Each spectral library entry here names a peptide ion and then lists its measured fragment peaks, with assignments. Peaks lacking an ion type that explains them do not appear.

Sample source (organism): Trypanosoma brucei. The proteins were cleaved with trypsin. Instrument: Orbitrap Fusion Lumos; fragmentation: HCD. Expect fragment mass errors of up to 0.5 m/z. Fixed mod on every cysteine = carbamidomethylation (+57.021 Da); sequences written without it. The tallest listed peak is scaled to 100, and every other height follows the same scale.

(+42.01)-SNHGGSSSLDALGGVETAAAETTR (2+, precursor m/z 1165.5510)
<peaks>
175.1 <26> [y1]
353.2 <39> [a3]
377.3 <22> [y3]
381.1 <44> [b3]
438.2 <50> [b4]
495.4 <29> [b5]
577.3 <28> [y5]
648.3 <40> [y6]
719.5 <22> [y7]
738.4 <17> [b8-H2O]
756.5 <17> [b8]
820.5 <37> [y8]
851.4 <25> [b9-H2O]
869.4 <18> [b9]
949.4 <38> [y9]
950.5 <27> [y9 13C]
984.5 <69> [b10]
985.5 <49> [b10 13C]
1048.6 <22> [y10]
1055.5 <34> [b11]
1105.6 <31> [y11]
1106.5 <23> [y11 13C]
1156.9 <71> [precursor-H2O^2]
1162.6 <100> [y12]
1168.6 <47> [b12]
1169.6 <36> [b12 13C]
1275.7 <41> [y13]
1276.7 <31> [y13 13C]
1346.7 <85> [y14]
1347.8 <50> [y14 13C]
1381.7 <19> [b15]
1461.8 <50> [y15]
1462.8 <28> [y15 13C]
1574.9 <24> [y16]
1575.9 <21> [y16 13C]
1662.0 <23> [y17]
1748.9 <24> [y18]
1893.0 <18> [y20]
1950.0 <50> [y21]
1951.0 <30> [y21 13C]
</peaks>
Estimated probability: 0.99

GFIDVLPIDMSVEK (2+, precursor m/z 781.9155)
<peaks>
147.1 <5> [y1]
177.1 <22> [a2]
205.1 <25> [b2]
318.2 <10> [b3]
415.2 <6> [b4-H2O]
433.2 <19> [b4]
434.2 <6> [b4 13C]
462.2 <9> [y4]
504.3 <14> [a5]
532.3 <15> [b5]
533.3 <5> [b5 13C]
593.3 <12> [y5]
708.4 <11> [y6]
709.3 <5> [y6 13C]
918.5 <100> [y8]
919.5 <40> [y8 13C]
1031.6 <33> [y9]
1032.6 <13> [y9 13C]
1130.7 <9> [y10]
1245.7 <17> [y11]
1246.8 <11> [y11 13C]
</peaks>
Estimated probability: 0.99

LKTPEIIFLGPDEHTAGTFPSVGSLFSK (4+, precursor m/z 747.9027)
<peaks>
234.2 <23> [y2]
242.2 <29> [b2]
343.2 <19> [b3]
381.2 <25> [y3]
461.4 <100> [y9^2]
581.3 <17> [y5]
638.4 <85> [y6]
639.4 <42> [y6 13C]
682.5 <25> [b6]
737.5 <39> [y7]
738.5 <20> [y7 13C]
795.5 <24> [b7]
824.6 <62> [y8]
825.5 <25> [y8 13C]
921.6 <59> [y9]
922.5 <30> [y9 13C]
942.7 <32> [b8]
943.6 <18> [b8 13C]
967.8 <39> [y19^2]
1025.7 <16> [b19-H2O^2]
1097.8 <16> [y21^2]
</peaks>
Estimated probability: 0.99

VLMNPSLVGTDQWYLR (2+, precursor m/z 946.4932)
<peaks>
175.1 <11> [y1]
185.1 <43> [a2]
213.2 <54> [b2]
344.2 <10> [b3]
430.2 <8> [a4]
451.3 <6> [y3]
458.3 <11> [b4]
624.4 <8> [b6-H2O]
625.3 <8> [b6-NH3]
637.4 <9> [y4]
642.4 <8> [b6]
718.0 <19> [y12^2]
765.5 <32> [y5]
766.5 <16> [y5 13C]
880.5 <8> [y6]
981.5 <12> [y7]
1038.6 <90> [y8]
1039.6 <54> [y8 13C]
1137.6 <60> [y9]
1138.6 <43> [y9 13C]
1250.7 <21> [y10]
1251.7 <16> [y10 13C]
1337.7 <19> [y11]
1338.7 <14> [y11 13C]
1417.8 <7> [y12-NH3]
1434.8 <100> [y12]
1435.8 <77> [y12 13C]
1548.9 <17> [y13]
1549.9 <16> [y13 13C]
1679.9 <9> [y14]
1680.9 <7> [y14 13C]
</peaks>
Estimated probability: 0.99

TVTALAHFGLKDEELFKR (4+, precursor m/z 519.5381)
<peaks>
175.3 <100> [y1]
532.9 <11> [y8^2]
821.6 <31> [y6]
822.6 <14> [y6 13C]
852.0 <39> [y14^2]
887.8 <32> [y15^2]
936.6 <53> [y7]
937.6 <30> [y7 13C]
1064.7 <17> [y8]
1065.7 <11> [y8 13C]
1234.8 <31> [y10]
1235.7 <22> [y10 13C]
1381.8 <22> [y11]
1382.8 <17> [y11 13C]
</peaks>
Estimated probability: 0.98